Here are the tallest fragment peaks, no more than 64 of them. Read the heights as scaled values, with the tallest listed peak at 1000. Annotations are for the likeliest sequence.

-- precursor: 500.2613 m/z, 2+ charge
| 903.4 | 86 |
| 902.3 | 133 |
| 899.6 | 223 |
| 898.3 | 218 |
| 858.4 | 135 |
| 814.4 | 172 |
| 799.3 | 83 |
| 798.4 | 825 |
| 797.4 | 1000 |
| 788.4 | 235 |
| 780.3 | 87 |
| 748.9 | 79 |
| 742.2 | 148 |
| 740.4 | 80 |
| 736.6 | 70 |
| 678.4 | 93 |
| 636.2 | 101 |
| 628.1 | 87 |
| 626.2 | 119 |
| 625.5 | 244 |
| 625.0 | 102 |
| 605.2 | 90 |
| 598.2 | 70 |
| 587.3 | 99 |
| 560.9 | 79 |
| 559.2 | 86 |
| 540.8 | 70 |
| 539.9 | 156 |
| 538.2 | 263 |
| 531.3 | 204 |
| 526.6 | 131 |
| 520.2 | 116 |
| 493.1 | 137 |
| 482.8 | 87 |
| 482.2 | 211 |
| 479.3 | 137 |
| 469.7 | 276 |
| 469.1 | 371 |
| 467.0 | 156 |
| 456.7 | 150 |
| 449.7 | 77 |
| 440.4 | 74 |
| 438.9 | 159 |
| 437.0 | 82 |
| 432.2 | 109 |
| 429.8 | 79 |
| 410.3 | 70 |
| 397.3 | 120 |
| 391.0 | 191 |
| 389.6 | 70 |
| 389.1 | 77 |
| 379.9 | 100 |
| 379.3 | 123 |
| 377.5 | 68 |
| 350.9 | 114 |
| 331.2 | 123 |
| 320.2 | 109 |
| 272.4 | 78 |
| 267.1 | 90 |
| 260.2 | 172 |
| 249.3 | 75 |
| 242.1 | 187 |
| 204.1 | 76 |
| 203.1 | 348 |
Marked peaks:
| m/z | ion |
|---|---|
| 797.4 | y7 |
| 203.1 | b2 |
| 625.5 | y5 |
| 898.3 | y8 |
| 242.1 | b3-H2O or y2-H2O |
| 260.2 | y2 or b3 |
| 331.2 | y3 |
| 740.4 | y6 or b7 |
| 449.7 | y8++ |
Call: TTGDFFAIK 98%
Calculated mass: 998.5073 Da
Share of listed intensity explained: 25%
Backbone bonds with an ion: 4 of 8
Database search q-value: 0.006

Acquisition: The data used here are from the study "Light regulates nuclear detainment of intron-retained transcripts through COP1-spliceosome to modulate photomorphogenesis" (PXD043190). This sample is of Arabidopsis thaliana origin. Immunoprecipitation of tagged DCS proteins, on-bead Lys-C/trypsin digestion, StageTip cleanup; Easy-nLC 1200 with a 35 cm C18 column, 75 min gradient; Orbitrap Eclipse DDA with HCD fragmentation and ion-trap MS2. Peptides were produced with trypsin as the protease. Which fragmentation method? HCD. Fragment masses are of low resolution, good to about 0.5 m/z.